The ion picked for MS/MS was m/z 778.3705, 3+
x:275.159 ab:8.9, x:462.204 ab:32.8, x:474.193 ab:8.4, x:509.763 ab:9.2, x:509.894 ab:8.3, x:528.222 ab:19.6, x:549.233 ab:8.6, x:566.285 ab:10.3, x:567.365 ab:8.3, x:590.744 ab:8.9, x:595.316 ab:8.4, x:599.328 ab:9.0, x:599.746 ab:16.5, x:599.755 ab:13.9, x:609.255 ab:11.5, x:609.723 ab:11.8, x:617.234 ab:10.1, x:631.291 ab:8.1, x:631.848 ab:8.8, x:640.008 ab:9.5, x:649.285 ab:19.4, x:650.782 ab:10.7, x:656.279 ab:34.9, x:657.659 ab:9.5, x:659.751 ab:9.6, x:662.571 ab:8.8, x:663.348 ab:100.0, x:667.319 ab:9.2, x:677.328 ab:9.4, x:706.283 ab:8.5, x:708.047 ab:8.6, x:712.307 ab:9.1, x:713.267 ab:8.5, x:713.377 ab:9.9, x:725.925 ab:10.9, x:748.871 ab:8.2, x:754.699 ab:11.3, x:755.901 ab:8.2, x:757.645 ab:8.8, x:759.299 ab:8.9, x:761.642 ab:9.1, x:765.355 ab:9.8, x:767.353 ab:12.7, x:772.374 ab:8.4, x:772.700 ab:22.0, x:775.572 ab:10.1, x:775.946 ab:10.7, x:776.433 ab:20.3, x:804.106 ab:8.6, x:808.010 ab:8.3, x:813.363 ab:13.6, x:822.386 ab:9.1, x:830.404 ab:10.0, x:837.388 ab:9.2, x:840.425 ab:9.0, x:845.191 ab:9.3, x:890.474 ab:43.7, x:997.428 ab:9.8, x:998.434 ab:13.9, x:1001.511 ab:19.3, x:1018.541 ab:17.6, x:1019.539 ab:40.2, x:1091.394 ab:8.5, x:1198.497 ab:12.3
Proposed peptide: EHGAFNPSTMGSVQNIGLM[Oxidation]AQK, 60%; anything else, 40%
Peaks accounted for: 663.348: y6, 776.433: y7 +I, 890.474: y8 +N, 1018.541: y9 +Q, 656.279: b6, 1001.511: y9-NH3, 830.404: y16-H2O²⁺, 462.204: b9-H2O²⁺, 1198.497: b12-H2O, 599.755: b12-H2O²⁺, 649.285: b13-H2O²⁺, 772.374: parent-H2O³⁺, 772.700: parent-NH3³⁺

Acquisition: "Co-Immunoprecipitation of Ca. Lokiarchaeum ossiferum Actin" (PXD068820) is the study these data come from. Organism of origin: Candidatus Lokiarchaeum ossiferum. Experimental condition: material: formaldehyde-crosslinked cell lysate; treatment: anti-Lokiactin antibody pull-down; extract: immunoprecipitation, on-bead digest. The protease here was trypsin. MS/MS acquired on timsTOF HT.